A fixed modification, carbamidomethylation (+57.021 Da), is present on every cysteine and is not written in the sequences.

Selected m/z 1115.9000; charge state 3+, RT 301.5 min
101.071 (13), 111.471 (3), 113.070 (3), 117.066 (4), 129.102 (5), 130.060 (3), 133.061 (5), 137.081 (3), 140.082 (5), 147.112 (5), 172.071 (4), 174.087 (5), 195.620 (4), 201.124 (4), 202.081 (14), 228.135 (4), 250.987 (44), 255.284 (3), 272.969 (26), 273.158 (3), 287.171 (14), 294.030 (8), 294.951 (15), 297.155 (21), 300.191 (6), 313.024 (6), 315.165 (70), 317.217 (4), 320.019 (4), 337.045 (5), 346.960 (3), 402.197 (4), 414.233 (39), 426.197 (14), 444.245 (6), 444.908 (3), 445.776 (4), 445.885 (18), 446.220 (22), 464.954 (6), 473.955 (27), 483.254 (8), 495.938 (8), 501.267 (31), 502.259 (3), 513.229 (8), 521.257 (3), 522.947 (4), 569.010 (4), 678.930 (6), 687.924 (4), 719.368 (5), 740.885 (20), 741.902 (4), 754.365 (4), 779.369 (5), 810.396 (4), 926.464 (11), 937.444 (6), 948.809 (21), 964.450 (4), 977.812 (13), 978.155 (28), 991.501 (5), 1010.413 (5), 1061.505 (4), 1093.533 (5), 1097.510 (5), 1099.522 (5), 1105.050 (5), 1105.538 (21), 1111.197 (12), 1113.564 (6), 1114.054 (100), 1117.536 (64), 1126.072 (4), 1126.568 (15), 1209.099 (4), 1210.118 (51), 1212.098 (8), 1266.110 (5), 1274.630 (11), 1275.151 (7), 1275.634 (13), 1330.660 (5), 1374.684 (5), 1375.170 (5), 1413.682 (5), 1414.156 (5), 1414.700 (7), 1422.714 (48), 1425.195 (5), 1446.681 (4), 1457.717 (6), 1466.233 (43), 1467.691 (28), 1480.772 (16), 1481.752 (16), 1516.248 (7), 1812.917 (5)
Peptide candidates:
1. NSLVSPAQEPAPLQTAMEPQTTVVHNATDGIK with an M+1 precursor: 90%
Modified residues: none; Theoretical neutral mass: 3343.6718 Da; Cleavages seen: 10 of 31; From protein: Calcium/calmodulin-dependent protein kinase type II subunit gamma (CAMK2G, Q13555); Organism: Homo sapiens
Fragment annotation:
147.112: y1
317.217: y3
1480.772: y14
740.885: y14^2
1126.072: y21^2
1210.118: y23^2
1274.630: y24^2
1422.714: y27^2
1466.233: y28^2
202.081: b2
315.165: b3
414.233: b4
501.267: b5
926.464: b9
129.102: y1-18
300.191: y3-17
1266.110: y24-17^2
1457.717: y28-17^2
297.155: b3-18
483.254: b5-18
174.087: a2
287.171: a3
426.197: int. PAQE
101.071: imm Q
1126.568: y21^2+i

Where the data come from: Taxonomy: Homo sapiens. Experimental condition: extract: multidrug inhibitor bead kinase enrichment; method: 2 m monolithic silica-C18 column, Q Exactive. Proteolysis was carried out with trypsin. Fragmentation | HCD.